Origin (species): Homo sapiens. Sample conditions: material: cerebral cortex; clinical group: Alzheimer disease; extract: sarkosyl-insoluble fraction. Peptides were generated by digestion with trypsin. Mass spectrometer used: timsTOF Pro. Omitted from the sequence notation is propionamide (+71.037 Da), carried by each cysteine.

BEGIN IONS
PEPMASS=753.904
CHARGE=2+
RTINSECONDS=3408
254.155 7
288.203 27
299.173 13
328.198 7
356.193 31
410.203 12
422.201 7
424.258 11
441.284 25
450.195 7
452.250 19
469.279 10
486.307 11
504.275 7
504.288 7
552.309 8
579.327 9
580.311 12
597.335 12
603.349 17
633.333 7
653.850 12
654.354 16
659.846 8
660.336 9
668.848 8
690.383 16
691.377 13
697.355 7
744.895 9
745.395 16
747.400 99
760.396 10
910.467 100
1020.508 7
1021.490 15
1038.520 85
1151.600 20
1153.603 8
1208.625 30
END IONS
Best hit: LGQGLQYGSVTDLR
ID confidence: very strong
Elemental formula: C65H107N19O22; Calculated monoisotopic mass: 1505.7838 Da; Bond coverage: 11 of 13; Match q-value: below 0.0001; Measured neutral mass: 1505.793 Da; Residues whose order the peaks leave open: T11-D12, L13-R14
What each peak is:
m/z 288.203: y2
m/z 299.173: b3
m/z 328.198: a4
m/z 356.193: b4
m/z 441.284: a5
m/z 452.250: b5-17
m/z 469.279: b5
m/z 504.275: y4
m/z 579.327: b6-18
m/z 580.311: b6-17
m/z 597.335: b6
m/z 603.349: y5
m/z 659.846: y12-18(2+)
m/z 660.336: y12-17(2+)
m/z 668.848: y12(2+)
m/z 690.383: y6
m/z 697.355: y13(2+)
m/z 744.895: precursor-18(2+)
m/z 745.395: precursor-17(2+)
m/z 747.400: y7
m/z 760.396: b7
m/z 910.467: y8
m/z 1020.508: y9-18
m/z 1021.490: y9-17
m/z 1038.520: y9
m/z 1151.600: y10
m/z 1208.625: y11